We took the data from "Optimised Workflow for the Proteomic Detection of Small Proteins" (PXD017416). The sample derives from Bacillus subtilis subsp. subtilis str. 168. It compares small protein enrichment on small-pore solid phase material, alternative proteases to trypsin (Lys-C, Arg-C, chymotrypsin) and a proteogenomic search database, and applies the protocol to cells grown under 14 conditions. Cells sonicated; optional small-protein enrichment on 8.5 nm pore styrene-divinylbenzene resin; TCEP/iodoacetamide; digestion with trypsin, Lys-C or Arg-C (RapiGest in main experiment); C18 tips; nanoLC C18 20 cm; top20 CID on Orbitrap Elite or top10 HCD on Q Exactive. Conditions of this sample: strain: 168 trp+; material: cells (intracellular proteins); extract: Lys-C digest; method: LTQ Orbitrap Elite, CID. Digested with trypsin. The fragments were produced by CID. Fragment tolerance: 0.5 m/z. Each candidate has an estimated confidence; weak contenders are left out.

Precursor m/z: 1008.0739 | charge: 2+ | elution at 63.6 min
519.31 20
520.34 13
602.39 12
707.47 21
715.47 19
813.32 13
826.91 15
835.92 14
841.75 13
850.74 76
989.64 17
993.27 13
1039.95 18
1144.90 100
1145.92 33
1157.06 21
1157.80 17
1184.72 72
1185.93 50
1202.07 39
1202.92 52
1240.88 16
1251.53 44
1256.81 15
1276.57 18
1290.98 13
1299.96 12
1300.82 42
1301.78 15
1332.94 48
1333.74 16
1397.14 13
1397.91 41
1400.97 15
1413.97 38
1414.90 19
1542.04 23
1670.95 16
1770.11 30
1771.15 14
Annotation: y5 602.39, y6 +I 715.47, y10 1184.72, y11 +D 1299.96, y12 +T 1400.97, y15++ +VSL 850.74, b12 1300.82, b13 +I 1413.97, b13++ 707.47, b14 +Q 1542.04, b15 +E 1670.95, b16 +V 1770.11, y15-H2O++ 841.75, b8-H2O 813.32, b12 M+1 1301.78, b13 M+1 1414.90, b16 M+1 1771.15
Possible sequences: {"SIDVSLTDLRTVIQEVVK": "99%"}
Modifications: none
Calculated monoisotopic mass: 2014.1310 Da
Precursor error: +1.1 ppm
Cleavages seen: 9 of 17
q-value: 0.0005
Organism: Bacillus subtilis
Precursor neutral mass: 2014.133 Da